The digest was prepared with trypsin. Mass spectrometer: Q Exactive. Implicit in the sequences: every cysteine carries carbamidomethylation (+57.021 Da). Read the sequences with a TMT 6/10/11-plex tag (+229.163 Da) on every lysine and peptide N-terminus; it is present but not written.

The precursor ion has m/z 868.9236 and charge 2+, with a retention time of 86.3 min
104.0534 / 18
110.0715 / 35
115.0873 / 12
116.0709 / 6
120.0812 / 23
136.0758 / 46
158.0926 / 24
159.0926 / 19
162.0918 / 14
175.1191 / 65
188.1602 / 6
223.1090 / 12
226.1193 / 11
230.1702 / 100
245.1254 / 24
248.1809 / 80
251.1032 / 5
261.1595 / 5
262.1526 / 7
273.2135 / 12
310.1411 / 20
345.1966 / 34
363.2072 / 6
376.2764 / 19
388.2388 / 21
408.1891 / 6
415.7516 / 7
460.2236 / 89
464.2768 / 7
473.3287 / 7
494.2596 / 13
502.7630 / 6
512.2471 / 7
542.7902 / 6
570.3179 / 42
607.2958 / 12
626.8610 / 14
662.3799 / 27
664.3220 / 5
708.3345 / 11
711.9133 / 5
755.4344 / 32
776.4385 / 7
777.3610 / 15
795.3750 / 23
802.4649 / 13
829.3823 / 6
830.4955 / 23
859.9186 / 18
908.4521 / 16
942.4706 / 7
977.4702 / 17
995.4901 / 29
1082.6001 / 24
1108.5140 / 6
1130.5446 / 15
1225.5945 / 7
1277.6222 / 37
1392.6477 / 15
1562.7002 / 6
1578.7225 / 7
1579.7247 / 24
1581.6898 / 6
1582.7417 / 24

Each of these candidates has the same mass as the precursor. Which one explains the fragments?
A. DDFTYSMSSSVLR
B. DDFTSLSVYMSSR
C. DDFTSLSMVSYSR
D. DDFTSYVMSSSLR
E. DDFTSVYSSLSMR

C fits best. The matched b and y ions number 9 for A, 15 for B, 17 for C, 11 for D and 11 for E.

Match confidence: 99%
Interpreted peaks:
immonium M 104.0534
immonium F 120.0812
immonium Y 136.0758
y1-NH3 158.0926
y1 175.1191
SY-CO internal 223.1090
whole tag 230.1702
y2-NH3 245.1254
SY internal 251.1032
y2 262.1526
b1 345.1966
y3-NH3 408.1891
b2 460.2236
y4 512.2471
b3 607.2958
b4 708.3345
b5-H2O 777.3610
b5 795.3750
y7 829.3823
parent-H2O++ 859.9186
b6 908.4521
y8 942.4706
b7-H2O 977.4702
b7 995.4901
b8-H2O 1108.5140
y10 1130.5446
b9 1225.5945
y11 1277.6222
y12 1392.6477
b12 1562.7002